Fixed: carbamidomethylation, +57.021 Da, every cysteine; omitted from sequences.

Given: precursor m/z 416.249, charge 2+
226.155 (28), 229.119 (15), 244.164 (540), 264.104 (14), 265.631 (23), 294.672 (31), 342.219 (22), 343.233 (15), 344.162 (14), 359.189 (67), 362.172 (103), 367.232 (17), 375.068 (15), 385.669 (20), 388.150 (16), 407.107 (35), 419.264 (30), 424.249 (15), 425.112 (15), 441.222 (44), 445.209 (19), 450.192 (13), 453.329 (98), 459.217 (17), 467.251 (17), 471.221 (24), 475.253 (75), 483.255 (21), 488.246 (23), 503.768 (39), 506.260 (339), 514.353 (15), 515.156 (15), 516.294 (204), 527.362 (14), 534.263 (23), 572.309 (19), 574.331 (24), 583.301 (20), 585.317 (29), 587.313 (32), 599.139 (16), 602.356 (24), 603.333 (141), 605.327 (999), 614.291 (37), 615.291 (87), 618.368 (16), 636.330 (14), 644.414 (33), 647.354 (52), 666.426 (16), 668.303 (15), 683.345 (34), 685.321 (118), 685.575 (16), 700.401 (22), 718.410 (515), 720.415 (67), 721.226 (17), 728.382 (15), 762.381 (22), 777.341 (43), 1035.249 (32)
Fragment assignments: 605.33 = y5, 244.16 = y2, 718.41 = y6, 506.26 = y4, 362.17 = internal VFD, 475.25 = internal IVFD, 359.19 = y3, 587.31 = y5-H2O, 226.16 = y2-H2O, 488.25 = y4-H2O, 700.40 = y6-H2O
Proposed sequence: IIVFDPK
Probability correct: 99%
Not ruled out: nothing close
PTMs: none
Formula: C41H66N8O10
Calculated mass: 830.4902 Da
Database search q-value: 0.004
Neutral mass: 830.483 Da

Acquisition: Cleavage enzyme: trypsin. Analysis was carried out on timsTOF Pro.